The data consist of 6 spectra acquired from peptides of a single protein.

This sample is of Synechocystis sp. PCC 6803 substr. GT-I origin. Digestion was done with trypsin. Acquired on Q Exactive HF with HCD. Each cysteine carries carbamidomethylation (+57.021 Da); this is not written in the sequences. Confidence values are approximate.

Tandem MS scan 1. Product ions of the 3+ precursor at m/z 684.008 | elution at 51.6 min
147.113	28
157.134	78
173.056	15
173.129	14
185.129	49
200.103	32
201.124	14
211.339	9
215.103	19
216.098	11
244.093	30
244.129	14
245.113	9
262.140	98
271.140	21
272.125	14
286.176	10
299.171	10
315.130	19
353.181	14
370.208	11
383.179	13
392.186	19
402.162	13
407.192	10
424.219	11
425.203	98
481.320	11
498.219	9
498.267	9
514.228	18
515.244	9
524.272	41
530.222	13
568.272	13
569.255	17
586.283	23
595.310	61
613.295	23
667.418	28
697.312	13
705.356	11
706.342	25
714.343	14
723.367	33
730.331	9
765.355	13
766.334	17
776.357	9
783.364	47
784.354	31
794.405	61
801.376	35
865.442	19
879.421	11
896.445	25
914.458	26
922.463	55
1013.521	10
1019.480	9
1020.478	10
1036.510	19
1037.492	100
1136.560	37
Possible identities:
  ALTDNAQSLVN(deam)GAAQAVYN(deam)K - 0.99
Marked peaks: 1037.492 is y10 | 262.140 is y2 | 425.203 is y3 | 157.134 is a2 | 794.405 is y7 | 595.310 is y5 | 922.463 is y9 | 185.129 is b2 | 783.364 is b8-H2O | 524.272 is y4 | 1136.560 is y11 | 801.376 is b8 | 723.367 is y6 | 200.103 is AQ internal | 784.354 is b8-NH3 | 244.093 is N(deam)GA internal | 147.113 is y1 | 914.458 is b9 | 896.445 is b9-H2O | 706.342 is y6-NH3 | 586.283 is b6 | 271.140 is AAQ internal | 315.130 is N(deam)GAA internal | 215.103 is VN(deam) internal | 865.442 is y8 | 569.255 is b6-NH3 | 173.056 is N(deam)G internal | 244.129 is y2-H2O | 201.124 is SL internal | 173.129 is SL-CO internal | 714.343 is b7 | 272.125 is VN(deam)G internal | 697.312 is b7-NH3 | 568.272 is b6-H2O | 402.162 is TDNA internal | 216.098 is QS internal | 370.208 is AQAV internal | 299.171 is QAV internal | 407.192 is y3-H2O | 286.176 is b3 | 1013.521 is b10 | 245.113 is y2-NH3 | 498.219 is b5-NH3 | 515.244 is b5

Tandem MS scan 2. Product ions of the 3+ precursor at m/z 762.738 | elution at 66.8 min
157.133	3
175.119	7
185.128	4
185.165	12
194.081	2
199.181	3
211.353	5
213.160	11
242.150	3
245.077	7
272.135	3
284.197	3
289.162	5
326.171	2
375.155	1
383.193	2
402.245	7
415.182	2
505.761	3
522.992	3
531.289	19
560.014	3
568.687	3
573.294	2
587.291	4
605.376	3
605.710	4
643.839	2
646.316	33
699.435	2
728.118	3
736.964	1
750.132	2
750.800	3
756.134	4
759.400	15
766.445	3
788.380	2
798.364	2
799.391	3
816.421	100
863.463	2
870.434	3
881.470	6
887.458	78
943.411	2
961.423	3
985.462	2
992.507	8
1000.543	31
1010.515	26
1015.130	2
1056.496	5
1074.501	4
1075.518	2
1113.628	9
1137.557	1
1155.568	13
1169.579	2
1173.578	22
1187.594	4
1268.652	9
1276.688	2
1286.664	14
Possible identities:
  LVAGGTGPLDEYLIAGIDEINR - 0.99
Marked peaks: 816.421 is y7 | 887.458 is y8 | 646.316 is y5 | 1000.543 is y9 | 1010.515 is b11 | 1173.578 is b12 | 531.289 is y4 | 759.400 is y6 | 1286.664 is b13 | 1155.568 is b12-H2O | 185.165 is a2 | 213.160 is b2 | 1268.652 is b13-H2O | 1113.628 is y10 | 992.507 is b11-H2O | 175.119 is y1 | 402.245 is y3 | 245.077 is DE internal | 881.470 is b10 | 289.162 is y2 | 185.128 is IA internal | 284.197 is b3 | 766.445 is b9 | 870.434 is y8-NH3 | 799.391 is y7-NH3 | 242.150 is IAG internal | 157.133 is IA-CO internal | 272.135 is y2-NH3 | 383.193 is GPLD internal | 326.171 is PLD internal | 1276.688 is y11 | 863.463 is b10-H2O | 415.182 is GIDE internal

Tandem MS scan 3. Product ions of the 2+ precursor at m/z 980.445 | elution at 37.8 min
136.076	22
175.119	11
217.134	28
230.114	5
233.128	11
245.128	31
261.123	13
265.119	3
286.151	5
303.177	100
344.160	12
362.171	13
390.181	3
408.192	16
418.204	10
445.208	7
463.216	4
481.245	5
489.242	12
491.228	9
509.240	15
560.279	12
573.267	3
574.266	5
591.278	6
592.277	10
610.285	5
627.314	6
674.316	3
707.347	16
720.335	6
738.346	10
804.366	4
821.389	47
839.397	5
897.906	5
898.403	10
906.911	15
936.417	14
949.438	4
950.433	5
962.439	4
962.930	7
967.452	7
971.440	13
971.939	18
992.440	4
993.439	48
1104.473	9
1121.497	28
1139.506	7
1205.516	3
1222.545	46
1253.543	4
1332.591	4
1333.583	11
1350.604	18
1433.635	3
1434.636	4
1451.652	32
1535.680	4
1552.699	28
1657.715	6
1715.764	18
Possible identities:
  FPYTTQTQGN(deam)NFAADQR - 0.99
Marked peaks: 303.177 is y2 | 993.439 is y9 | 821.389 is y7 | 1222.545 is y11 | 1451.652 is y13 | 245.128 is b2 | 1121.497 is y10 | 1552.699 is y14 | 217.134 is a2 | 136.076 is Y immonium | 1350.604 is y12 | 1715.764 is y15 | 971.939 is p-NH3^2 | 408.192 is b3 | 707.347 is y6 | 906.911 is y16^2 | 509.240 is b4 | 936.417 is y8 | 362.171 is PYT internal | 971.440 is p-H2O^2 | 261.123 is PY internal | 560.279 is y5 | 344.160 is PYT-H2O internal | 489.242 is y4 | 175.119 is y1 | 233.128 is PY-CO internal | 1333.583 is y12-NH3 | 418.204 is y3 | 738.346 is b6 | 898.403 is y16-NH3^2 | 592.277 is b5-H2O | 1104.473 is y10-NH3 | 491.228 is b4-H2O | 1139.506 is b10 | 967.452 is b8 | 1657.715 is b15 | 591.278 is PYTTQ internal | 720.335 is b6-H2O | 230.114 is TQ internal | 481.245 is a4 | 839.397 is b7 | 950.433 is b8-NH3 | 610.285 is b5 | 897.906 is y16-H2O^2 | 286.151 is y2-NH3 | 1332.591 is y12-H2O | 1434.636 is y13-NH3 | 804.366 is y7-NH3 | 1535.680 is y14-NH3 | 1253.543 is b11 | 949.438 is b8-H2O | 463.216 is PYTT internal | 390.181 is b3-H2O | 1205.516 is y11-NH3 | 265.119 is YT internal | 1433.635 is y13-H2O

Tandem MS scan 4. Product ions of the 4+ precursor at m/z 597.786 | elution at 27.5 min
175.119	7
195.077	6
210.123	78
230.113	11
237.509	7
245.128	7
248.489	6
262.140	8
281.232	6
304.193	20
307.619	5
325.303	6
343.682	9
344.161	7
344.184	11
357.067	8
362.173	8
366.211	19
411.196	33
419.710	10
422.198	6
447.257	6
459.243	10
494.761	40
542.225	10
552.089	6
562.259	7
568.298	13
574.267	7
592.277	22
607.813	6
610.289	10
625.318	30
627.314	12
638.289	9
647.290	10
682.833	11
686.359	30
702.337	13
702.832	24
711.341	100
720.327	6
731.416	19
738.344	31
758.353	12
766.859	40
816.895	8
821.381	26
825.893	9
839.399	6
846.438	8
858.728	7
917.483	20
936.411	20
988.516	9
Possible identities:
  FPYTTQTQGN(deam)NFAADQRGKDK - 0.90
  FPYTTQTQGNN(deam)FAADQRGKDK - 0.05
The peaks do not settle the modification site.
Marked peaks for the leading candidate: 711.341 is y13^2 | 766.859 is y14-NH3^2 | 494.761 is y9^2 | 738.344 is b6 | 625.318 is y11^2 | 821.381 is b7-H2O | 702.832 is y13-NH3^2 | 592.277 is b5-H2O | 917.483 is y8 | 366.211 is y6^2 | 731.416 is y6 | 702.337 is y13-H2O^2 | 568.298 is y10^2 | 230.113 is TQ internal | 682.833 is y12^2 | 459.243 is y8^2 | 610.289 is b5 | 988.516 is y9 | 825.893 is y15^2 | 846.438 is y7 | 816.895 is y15-H2O^2 | 262.140 is y2 | 362.173 is PYT internal | 344.161 is PYT-H2O internal | 245.128 is b2 | 447.257 is y4 | 720.327 is b6-H2O | 839.399 is b7

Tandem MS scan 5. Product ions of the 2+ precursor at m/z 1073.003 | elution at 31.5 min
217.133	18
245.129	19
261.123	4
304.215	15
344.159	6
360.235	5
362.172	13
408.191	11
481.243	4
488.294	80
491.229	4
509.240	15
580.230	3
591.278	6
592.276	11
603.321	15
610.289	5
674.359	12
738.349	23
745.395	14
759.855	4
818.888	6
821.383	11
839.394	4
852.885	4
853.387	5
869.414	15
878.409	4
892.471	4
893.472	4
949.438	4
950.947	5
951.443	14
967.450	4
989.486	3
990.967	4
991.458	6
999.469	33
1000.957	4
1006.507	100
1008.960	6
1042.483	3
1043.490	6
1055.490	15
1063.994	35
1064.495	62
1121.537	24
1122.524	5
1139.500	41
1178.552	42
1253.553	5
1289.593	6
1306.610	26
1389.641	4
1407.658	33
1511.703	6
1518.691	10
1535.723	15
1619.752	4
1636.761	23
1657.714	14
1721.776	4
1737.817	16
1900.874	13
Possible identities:
  FPYTTQTQGN(deam)NFAADQRGK - 0.99
Marked peaks: 1006.507 is y9 | 488.294 is y4 | 1064.495 is p-NH3^2 | 1178.552 is y11 | 1139.500 is b10 | 1063.994 is p-H2O^2 | 1407.658 is y13 | 999.469 is y18^2 | 1306.610 is y12 | 1121.537 is y10 | 1636.761 is y15 | 738.349 is b6 | 245.129 is b2 | 217.133 is a2 | 1737.817 is y16 | 509.240 is b4 | 1535.723 is y14 | 603.321 is y5 | 869.414 is y16^2 | 745.395 is y7 | 1657.714 is b15 | 362.172 is PYT internal | 1900.874 is y17 | 674.359 is y6 | 592.276 is b5-H2O | 408.191 is b3 | 821.383 is b7-H2O | 1518.691 is y14-NH3 | 818.888 is y15^2 | 344.159 is PYT-H2O internal | 1289.593 is y12-NH3 | 591.278 is PYTTQ internal | 610.289 is b5 | 950.947 is y17^2 | 1253.553 is b11 | 360.235 is y3 | 893.472 is y8+i | 892.471 is y8 | 491.229 is b4-H2O | 990.967 is y18-NH3^2 | 759.855 is y14-NH3^2 | 1619.752 is y15-NH3 | 967.450 is b8 | 949.438 is b8-H2O | 481.243 is a4 | 261.123 is PY internal | 839.394 is b7 | 1389.641 is y13-H2O | 989.486 is y9-NH3

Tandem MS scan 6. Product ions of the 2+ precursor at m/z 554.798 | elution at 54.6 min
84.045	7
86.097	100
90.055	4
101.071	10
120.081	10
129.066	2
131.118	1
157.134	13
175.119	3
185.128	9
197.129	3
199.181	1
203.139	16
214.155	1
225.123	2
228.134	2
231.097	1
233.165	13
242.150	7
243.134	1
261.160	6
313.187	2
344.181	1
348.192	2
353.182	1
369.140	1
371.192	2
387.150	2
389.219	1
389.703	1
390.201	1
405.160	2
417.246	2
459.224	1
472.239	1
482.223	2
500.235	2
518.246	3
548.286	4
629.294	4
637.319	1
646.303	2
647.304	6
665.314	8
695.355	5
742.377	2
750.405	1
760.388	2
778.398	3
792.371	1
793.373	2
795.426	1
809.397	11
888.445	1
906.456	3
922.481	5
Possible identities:
  FLSSTELQIA - 0.99
Marked peaks: 86.097 is L/I immonium | 203.139 is y2 | 233.165 is a2 | 120.081 is F immonium | 101.071 is Q immonium | 185.128 is y2-H2O | 665.314 is b6 | 84.045 is E-H2O immonium | 242.150 is LQ internal | 261.160 is b2 | 647.304 is b6-H2O | 90.055 is y1 | 906.456 is b8 | 778.398 is b7 | 760.388 is b7-H2O | 313.187 is y3-H2O | 405.160 is SSTE internal | 348.192 is b3 | 225.123 is EL-H2O internal | 371.192 is ELQ internal | 231.097 is TE internal | 353.182 is ELQ-H2O internal | 344.181 is TEL internal | 637.319 is a6 | 888.445 is b8-H2O | 214.155 is LQ-CO internal | 243.134 is EL internal | 472.239 is TELQ internal | 750.405 is a7

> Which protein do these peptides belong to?
C-phycocyanin alpha subunit (cpcA, Q54715).

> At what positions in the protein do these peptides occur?
FLSSTELQIA (18-27), ALTDNAQSLVNGAAQAVYNK (43-62), FPYTTQTQGNNFAADQR (63-79), FPYTTQTQGNNFAADQRGK (63-81), FPYTTQTQGNNFAADQRGKDK (63-83), LVAGGTGPLDEYLIAGIDEINR (99-120).

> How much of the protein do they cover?
Together they cover 73 out of 162 residues (45%).